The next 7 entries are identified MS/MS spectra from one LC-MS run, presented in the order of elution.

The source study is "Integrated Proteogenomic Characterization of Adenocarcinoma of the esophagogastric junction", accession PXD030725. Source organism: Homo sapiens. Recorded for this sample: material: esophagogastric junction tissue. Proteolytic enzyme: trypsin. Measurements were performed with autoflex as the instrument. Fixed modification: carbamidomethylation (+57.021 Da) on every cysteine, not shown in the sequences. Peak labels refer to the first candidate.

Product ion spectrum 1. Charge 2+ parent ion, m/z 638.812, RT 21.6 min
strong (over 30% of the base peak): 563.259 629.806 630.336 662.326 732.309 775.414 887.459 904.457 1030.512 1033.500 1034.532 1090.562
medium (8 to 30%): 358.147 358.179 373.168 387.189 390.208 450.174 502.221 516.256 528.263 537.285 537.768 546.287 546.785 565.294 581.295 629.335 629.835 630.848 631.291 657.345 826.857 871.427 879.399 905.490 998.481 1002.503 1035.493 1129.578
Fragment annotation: 450.174 = y3 | 563.259 = y4 | 662.326 = y5 | 775.414 = y6 | 904.457 = y7 | 1033.500 = y8 | 581.295 = y9++ | 373.168 = b3 | 502.221 = b4 | 629.806 = parent-H2O++ | 387.189 = int(KEE)
ID: DKEEIVICDR 99%
Modifications: only the fixed ones
Chemical formula: C52H89N15O20S
Cleavages seen: 7 of 9
Likely interfering peptide: GKWERPFEVK/2 at m/z 638.34, with 657.345 = b5 | 1030.512 = b8 | 1090.562 = y8 | 1129.578 = b9

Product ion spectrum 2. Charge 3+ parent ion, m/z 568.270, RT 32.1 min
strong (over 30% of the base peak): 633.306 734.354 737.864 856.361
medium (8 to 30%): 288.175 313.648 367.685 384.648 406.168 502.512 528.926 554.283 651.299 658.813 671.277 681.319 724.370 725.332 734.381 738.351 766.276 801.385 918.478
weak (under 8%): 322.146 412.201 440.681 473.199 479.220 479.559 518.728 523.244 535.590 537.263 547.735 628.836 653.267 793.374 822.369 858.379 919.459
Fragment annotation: 633.306 = y5 | 734.354 = y6 | 367.685 = y6++ | 918.478 = y8 | 801.385 = y14++ | 671.277 = b6 | 856.361 = b8 | 658.813 = y12-NH3++ | 653.267 = b6-H2O | 384.648 = b7-NH3++
ID: TMHDSVNALTLEDEK 90%
Modifications: none
Chemical formula: C70H115N19O28S
Cleavages seen: 6 of 14

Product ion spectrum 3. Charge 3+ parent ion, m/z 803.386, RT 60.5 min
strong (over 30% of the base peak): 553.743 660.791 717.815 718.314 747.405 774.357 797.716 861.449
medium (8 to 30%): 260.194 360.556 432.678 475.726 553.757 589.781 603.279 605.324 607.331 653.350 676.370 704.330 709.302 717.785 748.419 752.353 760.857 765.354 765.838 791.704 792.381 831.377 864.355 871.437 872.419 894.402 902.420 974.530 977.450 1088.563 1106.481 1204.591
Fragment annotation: 260.194 = y2 | 605.324 = y5 | 676.370 = y6 | 747.405 = y7 | 861.449 = y8 | 974.530 = y9 | 1088.563 = y10 | 704.330 = b7 | 864.355 = b8 | 432.678 = b8++ | 977.450 = b9 | 1106.481 = b10 | 553.743 = b10++ | 603.279 = b11++ | 660.791 = b12++ | 717.815 = b13++ | 774.357 = b14++ | 831.377 = b15++ | 902.420 = b17++ | 709.302 = b13-NH3++ | 765.354 = b14-H2O++ | 765.838 = b14-NH3++ | 797.716 = parent-NH3+++
ID: AGGMHHICIEVDNINAAVMDLK 99%
Modifications: only the fixed ones
Chemical formula: C101H166N30O32S3
Cleavages seen: 12 of 21

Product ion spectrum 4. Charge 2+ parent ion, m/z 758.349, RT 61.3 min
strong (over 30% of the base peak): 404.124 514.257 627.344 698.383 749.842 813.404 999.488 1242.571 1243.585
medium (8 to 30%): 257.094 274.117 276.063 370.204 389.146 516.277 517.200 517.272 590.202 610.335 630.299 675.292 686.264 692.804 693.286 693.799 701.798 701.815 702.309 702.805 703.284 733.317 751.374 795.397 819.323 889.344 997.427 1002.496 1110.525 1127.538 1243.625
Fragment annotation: 517.272 = y4 | 1127.538 = y9 | 1242.571 = y10 | 274.117 = b2 | 389.146 = b3 | 1110.525 = y9-NH3 | 693.286 = b6-H2O | 749.842 = parent-NH3++ | 1243.585 = y10 isotope
ID: CLDHNAKCPLCK 90%
Modifications: only the fixed ones
Chemical formula: C61H102N20O19S3
Cleavages seen: 3 of 11

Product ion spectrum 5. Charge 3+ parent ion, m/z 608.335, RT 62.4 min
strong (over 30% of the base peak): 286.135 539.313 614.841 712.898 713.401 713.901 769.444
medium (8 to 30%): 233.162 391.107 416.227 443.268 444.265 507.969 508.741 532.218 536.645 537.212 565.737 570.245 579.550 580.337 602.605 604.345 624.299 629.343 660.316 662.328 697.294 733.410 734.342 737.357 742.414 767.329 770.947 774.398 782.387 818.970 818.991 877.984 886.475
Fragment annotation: 539.313 = y5 | 614.841 = y10++ | 712.898 = y12++ | 769.444 = y13++ | 818.970 = y14++ | 286.135 = b3 | 713.401 = y12++ isotope | 713.901 = y12++ 2nd isotope
ID: ADVIPVHYYLIPPPTK 90%
Modifications: none
Chemical formula: C89H135N19O22
Cleavages seen: 5 of 15

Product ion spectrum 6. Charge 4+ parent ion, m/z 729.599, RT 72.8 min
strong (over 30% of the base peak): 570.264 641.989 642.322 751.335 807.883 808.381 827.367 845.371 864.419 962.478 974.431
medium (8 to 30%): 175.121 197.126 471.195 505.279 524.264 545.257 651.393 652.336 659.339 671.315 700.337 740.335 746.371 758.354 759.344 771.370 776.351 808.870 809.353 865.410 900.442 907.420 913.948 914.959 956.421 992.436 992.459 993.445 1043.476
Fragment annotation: 175.121 = y1 | 659.339 = y5 | 746.371 = y6 | 1043.476 = y8 | 751.335 = y12++ | 807.883 = y13++ | 864.419 = y14++ | 913.948 = y15++ | 962.478 = y16++ | 641.989 = y16+++ | 471.195 = b4 | 570.264 = b5 | 671.315 = b6 | 758.354 = b7 | 845.371 = b8 | 992.436 = b9 | 545.257 = b10++ | 642.322 = y5-NH3 | 740.335 = b7-H2O | 827.367 = b8-H2O | 974.431 = b9-H2O | 197.126 = int(PV) | 808.381 = y13++ isotope
ID: DHAFVTSSFPVILSIEEHCSVEQQR 99%
Modifications: only the fixed ones
Chemical formula: C127H195N35O42S
Cleavages seen: 14 of 24

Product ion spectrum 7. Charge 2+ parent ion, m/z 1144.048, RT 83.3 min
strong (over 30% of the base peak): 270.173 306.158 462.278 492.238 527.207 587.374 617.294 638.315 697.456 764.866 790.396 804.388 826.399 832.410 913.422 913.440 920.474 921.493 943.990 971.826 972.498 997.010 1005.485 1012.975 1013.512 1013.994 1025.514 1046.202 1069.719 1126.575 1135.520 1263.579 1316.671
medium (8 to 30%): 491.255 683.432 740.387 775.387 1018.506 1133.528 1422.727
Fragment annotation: 790.396 = y8 | 1005.485 = y10 | 1263.579 = y12 | 1012.975 = y18++ | 491.255 = b4 | 638.315 = b5 | 1135.520 = parent-NH3++
ID: YVDIFCLLEESQNNTGLGSK 90%
Modifications: only the fixed ones
Chemical formula: C99H155N25O35S
Cleavages seen: 6 of 19